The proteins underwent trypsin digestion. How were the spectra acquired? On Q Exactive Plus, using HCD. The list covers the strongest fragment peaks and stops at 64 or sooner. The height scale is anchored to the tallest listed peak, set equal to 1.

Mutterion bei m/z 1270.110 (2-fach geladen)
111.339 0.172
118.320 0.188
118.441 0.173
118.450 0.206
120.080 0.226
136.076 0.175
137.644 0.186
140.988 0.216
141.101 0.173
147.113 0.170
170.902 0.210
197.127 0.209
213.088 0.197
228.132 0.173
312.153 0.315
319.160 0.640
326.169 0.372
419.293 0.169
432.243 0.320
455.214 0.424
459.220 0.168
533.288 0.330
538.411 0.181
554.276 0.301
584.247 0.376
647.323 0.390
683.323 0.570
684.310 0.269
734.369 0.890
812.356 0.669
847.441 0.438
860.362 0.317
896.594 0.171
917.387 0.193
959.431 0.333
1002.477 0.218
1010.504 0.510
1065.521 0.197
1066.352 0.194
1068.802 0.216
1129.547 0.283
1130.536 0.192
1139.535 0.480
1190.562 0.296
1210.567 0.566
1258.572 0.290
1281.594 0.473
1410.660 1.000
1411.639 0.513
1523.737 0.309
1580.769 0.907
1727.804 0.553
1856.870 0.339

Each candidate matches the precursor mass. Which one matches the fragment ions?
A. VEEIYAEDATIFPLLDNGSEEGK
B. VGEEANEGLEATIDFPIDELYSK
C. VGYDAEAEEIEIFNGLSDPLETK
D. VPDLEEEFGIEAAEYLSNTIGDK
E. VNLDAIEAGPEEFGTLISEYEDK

Chosen: D (VPDLEEEFGIEAAEYLSNTIGDK).

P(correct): 0.99
Explained peaks: y13 at 1410.660 | y15 at 1580.769 | y7 at 734.369 | b7 at 812.356 | y3 at 319.160 | b6 at 683.323 | y11 at 1210.567 | y16 at 1727.804 | y9 at 1010.504 | y10 at 1139.535 | y8 at 847.441 | y6 at 647.323 | internal PDLEE at 584.247 | internal PDL at 326.169 | y17 at 1856.870 | b8 at 959.431 | y5 at 533.288 | y4 at 432.243 | b3 at 312.153 | y14 at 1523.737 | b5 at 554.276 | b11 at 1258.572 | b10 at 1129.547 | immonium F at 120.080 | b2 at 197.127 | immonium Y at 136.076 | y1 at 147.113